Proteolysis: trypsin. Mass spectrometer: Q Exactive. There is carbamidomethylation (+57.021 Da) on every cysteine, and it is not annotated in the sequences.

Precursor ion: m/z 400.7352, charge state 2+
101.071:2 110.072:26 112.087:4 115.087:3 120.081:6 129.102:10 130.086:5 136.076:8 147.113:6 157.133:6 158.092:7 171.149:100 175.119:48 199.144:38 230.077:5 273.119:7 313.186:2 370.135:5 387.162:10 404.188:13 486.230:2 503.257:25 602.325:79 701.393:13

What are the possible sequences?
VVVVNDR, 0.99

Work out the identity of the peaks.
112.087: immonium R-NH3
158.092: y1-NH3
171.149: a2
175.119: y1
199.144: b2
230.077: internal ND
273.119: y2-NH3
313.186: internal VVN
387.162: y3-NH3
404.188: y3
486.230: y4-NH3
503.257: y4
602.325: y5
701.393: y6

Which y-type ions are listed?
y1, y3, y4, y5 and y6.

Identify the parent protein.
Alpha-L-fucosidase (FUCA1, F6SS69), residues 268 to 274 (shared; other genes: 1).